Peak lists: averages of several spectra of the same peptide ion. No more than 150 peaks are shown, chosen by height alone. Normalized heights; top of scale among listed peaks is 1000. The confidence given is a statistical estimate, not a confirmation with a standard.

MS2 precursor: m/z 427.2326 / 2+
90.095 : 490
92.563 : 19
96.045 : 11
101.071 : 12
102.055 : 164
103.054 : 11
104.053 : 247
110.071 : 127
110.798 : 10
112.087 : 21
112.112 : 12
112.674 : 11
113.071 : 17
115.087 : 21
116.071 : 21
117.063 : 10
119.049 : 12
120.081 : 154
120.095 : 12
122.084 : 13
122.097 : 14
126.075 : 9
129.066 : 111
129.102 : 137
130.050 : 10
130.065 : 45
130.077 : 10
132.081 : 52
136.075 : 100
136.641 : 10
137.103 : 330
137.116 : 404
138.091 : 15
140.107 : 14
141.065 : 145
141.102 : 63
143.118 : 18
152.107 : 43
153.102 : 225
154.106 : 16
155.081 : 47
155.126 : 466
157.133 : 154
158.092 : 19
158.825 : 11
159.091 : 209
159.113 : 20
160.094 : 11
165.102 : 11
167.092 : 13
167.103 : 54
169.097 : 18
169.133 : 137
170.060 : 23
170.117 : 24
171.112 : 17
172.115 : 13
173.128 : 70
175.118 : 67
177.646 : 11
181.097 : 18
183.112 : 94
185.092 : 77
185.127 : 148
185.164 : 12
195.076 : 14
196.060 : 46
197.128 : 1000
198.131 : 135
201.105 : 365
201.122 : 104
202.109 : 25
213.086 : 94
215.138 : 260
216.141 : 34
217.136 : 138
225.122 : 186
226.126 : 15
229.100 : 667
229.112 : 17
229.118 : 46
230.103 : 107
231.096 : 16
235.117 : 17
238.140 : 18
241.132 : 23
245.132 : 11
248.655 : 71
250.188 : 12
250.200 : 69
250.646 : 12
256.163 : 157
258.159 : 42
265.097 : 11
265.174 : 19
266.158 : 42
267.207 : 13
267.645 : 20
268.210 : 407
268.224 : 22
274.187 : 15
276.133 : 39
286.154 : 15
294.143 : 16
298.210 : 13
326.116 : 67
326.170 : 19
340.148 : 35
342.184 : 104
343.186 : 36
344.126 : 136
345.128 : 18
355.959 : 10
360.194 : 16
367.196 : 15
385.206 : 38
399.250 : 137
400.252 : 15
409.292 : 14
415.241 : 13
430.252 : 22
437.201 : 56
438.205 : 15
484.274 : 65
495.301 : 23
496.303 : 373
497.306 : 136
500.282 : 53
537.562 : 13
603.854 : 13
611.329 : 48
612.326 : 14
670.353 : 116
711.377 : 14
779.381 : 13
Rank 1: ELDPMIK[Label:13C(6)15N(2)] (secure)
Modified residues: a heavy SILAC label on K7
Elemental formula: C31[13C]6H64N6[15N]2O12S
Monoisotopic mass: 852.4506 Da
Source protein: Formate acetyltransferase 1 (pflB, P09373)
Position in protein: 129-135
Identified fragments:
| m/z | ion |
|---|---|
| 102.055 | a1 |
| 104.053 | immonium M |
| 137.116 | y1-H2O |
| 155.126 | y1 |
| 215.138 | a2 |
| 216.141 | a2 iso1 |
| 225.122 | b2-H2O |
| 226.126 | b2-H2O iso1 |
| 248.655 | y4 2+ |
| 250.200 | y2-H2O |
| 268.210 | y2 |
| 326.170 | internal LDP |
| 340.148 | b3-H2O |
| 342.184 | internal PMI |
| 343.186 | internal PMI iso1 |
| 344.126 | internal DPM |
| 345.128 | internal DPM iso1 |
| 399.250 | y3 |
| 400.252 | y3 iso1 |
| 437.201 | b4-H2O |
| 438.205 | b4-H2O iso1 |
| 496.303 | y4 |
| 497.306 | y4 iso1 |
| 611.329 | y5 |
| 612.326 | y5 iso1 |

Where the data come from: Taxonomy: Escherichia coli. Peptides were fragmented with HCD.